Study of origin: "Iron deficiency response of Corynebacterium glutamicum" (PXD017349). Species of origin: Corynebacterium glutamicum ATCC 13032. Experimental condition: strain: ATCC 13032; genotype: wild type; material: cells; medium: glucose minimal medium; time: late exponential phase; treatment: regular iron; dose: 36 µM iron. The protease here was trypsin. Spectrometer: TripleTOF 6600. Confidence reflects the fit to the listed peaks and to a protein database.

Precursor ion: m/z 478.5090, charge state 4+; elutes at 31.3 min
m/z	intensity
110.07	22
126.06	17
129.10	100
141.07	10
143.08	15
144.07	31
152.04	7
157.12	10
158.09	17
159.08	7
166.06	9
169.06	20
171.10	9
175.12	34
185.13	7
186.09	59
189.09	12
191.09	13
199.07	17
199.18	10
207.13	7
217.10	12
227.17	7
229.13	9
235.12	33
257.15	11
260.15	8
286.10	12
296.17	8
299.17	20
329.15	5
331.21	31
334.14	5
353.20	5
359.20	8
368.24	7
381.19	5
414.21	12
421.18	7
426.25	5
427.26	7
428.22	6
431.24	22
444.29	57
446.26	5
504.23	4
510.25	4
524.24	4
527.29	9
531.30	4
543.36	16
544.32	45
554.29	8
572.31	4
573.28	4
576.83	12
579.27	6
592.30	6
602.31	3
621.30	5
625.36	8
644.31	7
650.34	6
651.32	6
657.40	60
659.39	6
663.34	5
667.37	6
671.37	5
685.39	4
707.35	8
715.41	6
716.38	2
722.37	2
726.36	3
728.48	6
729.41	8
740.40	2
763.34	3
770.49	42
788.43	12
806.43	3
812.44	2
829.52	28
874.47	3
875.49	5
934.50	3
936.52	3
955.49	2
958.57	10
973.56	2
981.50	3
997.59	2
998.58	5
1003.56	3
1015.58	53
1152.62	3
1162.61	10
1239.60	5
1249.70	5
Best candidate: DTSMKVPHGETGKVIGVR
Certainty: 99%
Modified residues: none; Formula: C81H139N25O26S; Monoisotopic mass: 1910.0044 Da; Mass error: +1.3 ppm; Explained intensity: 30%; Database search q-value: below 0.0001; Protein: DNA-directed RNA polymerase subunit beta (rpoB, Q8NT26); Residues: 822-839; Precursor neutral mass: 1910.007 Da
Annotation:
y1+: 175.12
y3+: 331.21
y4+: 444.29
y5+: 543.36
y7+: 728.48
y8+: 829.52
y9+: 958.57
y10+: 1015.58
y11++: 576.83
y12+: 1249.70
y12++: 625.36
y1-NH3+: 158.09
y4-NH3+: 427.26
y10-H2O+: 997.59
y10-NH3+: 998.58
b2-H2O+: 199.07
b3-H2O+: 286.10
b6-H2O+: 644.31
a2+: 189.09
int(PHGE): 421.18
imm H: 110.07
Further peaks fit a co-eluting peptide: GQIIINAAR [z=2] - b2+ 186.09, b3+ 299.17, y5+ 544.32, y6+ 657.40, y7+ 770.49